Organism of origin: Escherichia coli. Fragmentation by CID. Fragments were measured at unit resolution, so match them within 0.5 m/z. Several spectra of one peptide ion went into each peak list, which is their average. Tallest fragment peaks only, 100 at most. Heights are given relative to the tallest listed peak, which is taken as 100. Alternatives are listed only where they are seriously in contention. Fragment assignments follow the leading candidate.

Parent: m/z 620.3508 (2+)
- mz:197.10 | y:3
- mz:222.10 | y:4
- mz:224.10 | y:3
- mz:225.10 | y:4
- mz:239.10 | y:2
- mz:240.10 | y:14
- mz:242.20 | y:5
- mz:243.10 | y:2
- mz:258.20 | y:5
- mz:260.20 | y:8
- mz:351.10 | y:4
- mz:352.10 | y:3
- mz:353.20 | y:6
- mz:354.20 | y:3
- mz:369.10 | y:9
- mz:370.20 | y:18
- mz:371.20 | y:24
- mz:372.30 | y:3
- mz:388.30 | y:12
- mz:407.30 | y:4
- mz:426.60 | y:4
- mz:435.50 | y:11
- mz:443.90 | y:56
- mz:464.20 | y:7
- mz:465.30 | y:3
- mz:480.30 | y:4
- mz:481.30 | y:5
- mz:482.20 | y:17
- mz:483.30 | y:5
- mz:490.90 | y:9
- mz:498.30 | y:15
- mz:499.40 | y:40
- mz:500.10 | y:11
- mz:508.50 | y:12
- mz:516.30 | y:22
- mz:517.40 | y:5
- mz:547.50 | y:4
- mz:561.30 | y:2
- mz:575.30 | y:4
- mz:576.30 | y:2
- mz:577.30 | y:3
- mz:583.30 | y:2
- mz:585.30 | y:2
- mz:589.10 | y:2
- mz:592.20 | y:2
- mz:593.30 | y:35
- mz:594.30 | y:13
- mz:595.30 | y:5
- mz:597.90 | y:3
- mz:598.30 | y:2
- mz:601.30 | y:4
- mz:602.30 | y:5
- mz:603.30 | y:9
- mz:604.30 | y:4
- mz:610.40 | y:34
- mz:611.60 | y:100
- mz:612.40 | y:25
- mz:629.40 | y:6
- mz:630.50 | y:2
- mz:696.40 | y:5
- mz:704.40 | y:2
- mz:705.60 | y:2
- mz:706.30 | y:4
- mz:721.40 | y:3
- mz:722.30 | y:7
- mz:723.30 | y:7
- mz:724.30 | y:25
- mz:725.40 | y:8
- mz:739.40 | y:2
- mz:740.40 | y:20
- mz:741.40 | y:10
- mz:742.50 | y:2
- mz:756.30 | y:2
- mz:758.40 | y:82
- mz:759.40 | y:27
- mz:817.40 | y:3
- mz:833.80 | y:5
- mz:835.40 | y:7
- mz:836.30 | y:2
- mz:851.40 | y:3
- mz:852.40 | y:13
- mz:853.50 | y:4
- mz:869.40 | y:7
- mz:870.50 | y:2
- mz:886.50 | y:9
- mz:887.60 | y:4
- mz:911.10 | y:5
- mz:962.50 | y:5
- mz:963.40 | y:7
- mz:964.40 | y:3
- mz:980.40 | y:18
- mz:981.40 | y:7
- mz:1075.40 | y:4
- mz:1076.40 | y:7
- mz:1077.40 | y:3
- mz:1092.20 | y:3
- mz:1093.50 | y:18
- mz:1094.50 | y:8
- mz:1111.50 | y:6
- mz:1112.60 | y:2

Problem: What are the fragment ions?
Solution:
| m/z | ion |
|---|---|
| 260.20 | y2 +LK |
| 388.30 | y3 +Q |
| 516.30 | y4 +Q |
| 629.40 | y5 +L |
| 758.40 | y6 +E |
| 886.50 | y7 +K |
| 443.90 | y7++ |
| 508.50 | y8++ +E |
| 225.10 | b2 +Q[Gln->pyro-Glu]L |
| 482.20 | b4 +EK |
| 724.30 | b6 +EL |
| 852.40 | b7 +Q |
| 980.40 | b8 +Q |
| 490.90 | b8++ |
| 1093.50 | b9 +L |
| 370.20 | y3-H2O |
| 371.20 | y3-NH3 |
| 498.30 | y4-H2O |
| 740.40 | y6-H2O |
| 499.40 | y8-H2O++ |
| 464.20 | b4-H2O |
| 593.30 | b5-H2O |
| 706.30 | b6-H2O |
| 835.40 | b7-NH3 |
| 962.50 | b8-H2O |
| 963.40 | b8-NH3 |
| 197.10 | a2 |
| 583.30 | a5 |
| 696.40 | a6 |
| 611.60 | p-H2O++ |
| 372.30 | y3-NH3 iso1 |
| 483.30 | b4 iso1 |
| 517.40 | y4 iso1 |
| 594.30 | b5-H2O iso1 |
| 630.50 | y5 iso1 |
| 725.40 | b6 iso1 |
| 759.40 | y6 iso1 |
| 836.30 | b7-NH3 iso1 |
| 853.50 | b7 iso1 |
| 887.60 | y7 iso1 |
| 964.40 | b8-NH3 iso1 |
| 981.40 | b8 iso1 |
| 1094.50 | b9 iso1 |

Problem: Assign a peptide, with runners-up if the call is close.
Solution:
1) Q[Gln->pyro-Glu]LEKELQQLK (prob. 0.99)